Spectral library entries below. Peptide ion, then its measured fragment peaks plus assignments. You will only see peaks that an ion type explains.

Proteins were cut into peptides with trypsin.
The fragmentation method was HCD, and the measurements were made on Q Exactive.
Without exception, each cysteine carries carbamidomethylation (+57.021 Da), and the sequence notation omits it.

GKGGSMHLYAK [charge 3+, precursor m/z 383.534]
110.072: 489 "H immonium"
129.102: 999 "y1-18"
130.086: 240 "y1-17"
136.075: 105 "Y immonium"
147.112: 224 "y1"
186.125: 61 "b2"
218.151: 113 "y2"
328.155: 49 "b7^2"
381.212: 69 "y3"
425.211: 48 "y7^2"
469.221: 51 "int. SMHL"
482.240: 140 "y9^2"
631.355: 57 "y5"
655.297: 68 "b7"
Certainty: secure